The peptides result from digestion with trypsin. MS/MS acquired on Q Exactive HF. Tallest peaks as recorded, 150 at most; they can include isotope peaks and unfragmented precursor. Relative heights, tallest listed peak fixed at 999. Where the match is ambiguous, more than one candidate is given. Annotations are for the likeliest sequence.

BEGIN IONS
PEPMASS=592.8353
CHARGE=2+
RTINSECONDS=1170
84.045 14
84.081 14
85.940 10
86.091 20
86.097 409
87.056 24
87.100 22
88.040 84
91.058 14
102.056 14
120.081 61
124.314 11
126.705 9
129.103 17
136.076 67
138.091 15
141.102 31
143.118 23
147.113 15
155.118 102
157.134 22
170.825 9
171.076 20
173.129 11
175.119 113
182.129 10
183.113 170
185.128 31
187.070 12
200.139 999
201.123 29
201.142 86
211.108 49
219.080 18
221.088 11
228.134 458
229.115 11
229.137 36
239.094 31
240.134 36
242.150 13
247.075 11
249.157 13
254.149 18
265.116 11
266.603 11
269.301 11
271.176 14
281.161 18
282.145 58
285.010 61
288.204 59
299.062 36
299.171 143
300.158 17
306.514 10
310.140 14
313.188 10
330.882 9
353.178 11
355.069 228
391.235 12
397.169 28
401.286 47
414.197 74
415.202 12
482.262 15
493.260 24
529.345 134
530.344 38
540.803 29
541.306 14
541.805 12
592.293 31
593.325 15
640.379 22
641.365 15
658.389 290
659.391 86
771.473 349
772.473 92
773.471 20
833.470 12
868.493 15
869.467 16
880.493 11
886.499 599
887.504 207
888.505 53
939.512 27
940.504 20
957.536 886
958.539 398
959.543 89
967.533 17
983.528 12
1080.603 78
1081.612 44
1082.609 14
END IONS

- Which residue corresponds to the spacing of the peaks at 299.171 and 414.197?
  The observed gap, 115.026, agrees with the residue mass of aspartate (D), 115.027.

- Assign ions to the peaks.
  a(2)+: 200.139
y(8)+: 957.536
y(7)+: 886.499
b(2)+: 228.134
imm(L/I): 86.097
y(8)+ isotope: 958.539
y(6)+: 771.473
y(5)+: 658.389
y(7)+ isotope: 887.504
b(3)+: 299.171
y(4)+: 529.345
y(1)+: 175.119
y(6)+ isotope: 772.473
y(8)+ 2nd isotope: 959.543
a(2)+ isotope: 201.142
y(5)+ isotope: 659.391
imm(D): 88.040
b(4)+: 414.197
y(2)+: 288.204
b(3)-NH3+: 282.145
y(7)+ 2nd isotope: 888.505
b(2)-NH3+: 211.108
y(3)+: 401.286
y(4)+ isotope: 530.344
b(2)+ isotope: 229.137
LA internal: 185.128
b(4)-NH3+: 397.169
a(1)+: 87.056
LA-CO internal: 157.134
y(5)-H2O+: 640.379
imm(L/I) isotope: 87.100
y(6)+ 2nd isotope: 773.471
y(8)-NH3+: 940.504
b(3)-H2O+: 281.161
y(7)-NH3+: 869.467
y(7)-H2O+: 868.493
y(5)-NH3+: 641.365
imm(E-H2O): 84.045
a(3)+: 271.176
imm(E): 102.056
QI internal: 242.150
AD internal: 187.070
b(4)+ isotope: 415.202

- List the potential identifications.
  NLADIEQIIR (0.99)